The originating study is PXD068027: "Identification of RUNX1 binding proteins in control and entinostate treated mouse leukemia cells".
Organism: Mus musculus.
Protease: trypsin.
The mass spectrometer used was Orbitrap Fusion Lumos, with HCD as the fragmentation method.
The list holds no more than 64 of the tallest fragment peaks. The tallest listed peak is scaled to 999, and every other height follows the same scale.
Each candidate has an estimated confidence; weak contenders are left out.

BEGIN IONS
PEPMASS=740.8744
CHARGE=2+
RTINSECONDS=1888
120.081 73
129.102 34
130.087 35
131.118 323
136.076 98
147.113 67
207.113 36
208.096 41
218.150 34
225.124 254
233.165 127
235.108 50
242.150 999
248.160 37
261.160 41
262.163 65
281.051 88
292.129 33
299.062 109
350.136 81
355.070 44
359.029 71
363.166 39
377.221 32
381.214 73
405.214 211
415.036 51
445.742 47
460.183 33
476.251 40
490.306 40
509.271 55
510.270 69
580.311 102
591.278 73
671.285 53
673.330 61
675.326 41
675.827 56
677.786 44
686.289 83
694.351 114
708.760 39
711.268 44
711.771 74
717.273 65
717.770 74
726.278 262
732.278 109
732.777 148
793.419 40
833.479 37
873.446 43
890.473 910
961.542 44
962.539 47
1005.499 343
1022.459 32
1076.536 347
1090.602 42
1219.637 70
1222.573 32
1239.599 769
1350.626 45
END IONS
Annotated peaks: 147.113 [y1], 218.150 [y2], 381.214 [y3], 509.271 [y4], 580.311 [y5], 694.351 [y6], 793.419 [y7], 890.473 [y8], 445.742 [y8^2+], 1005.499 [y9], 1076.536 [y10], 1239.599 [y11], 242.150 [b2], 405.214 [b3], 476.251 [b4], 591.278 [b5], 129.102 [y1-H2O], 130.087 [y1-NH3], 873.446 [y8-NH3], 1222.573 [y11-NH3], 1350.626 [y12-NH3], 675.326 [y12-H2O^2+], 225.124 [b2-NH3], 377.221 [a3], 207.113 [int YA-CO], 235.108 [int YA], 292.129 [int QY], 350.136 [int YAD], 363.166 [int QYA], 510.270 [int PVNAQ], 673.330 [int PVNAQY], 136.076 [imm Y], 675.827 [y12-H2O^2+ M+1]
Proposed peptide: LQYADPVNAQYAK
Assignment confidence: confident, 99%
Calculated mass: 1479.7358 Da; Explained intensity: 69%; Bonds covered: 11 of 12; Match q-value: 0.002; Protein: Polypyrimidine tract-binding protein 3 (Ptbp3, Q8BHD7); Protein positions: 195-207; Protein's organism: Mus musculus; Order not fixed by the main ion series: L1-Q2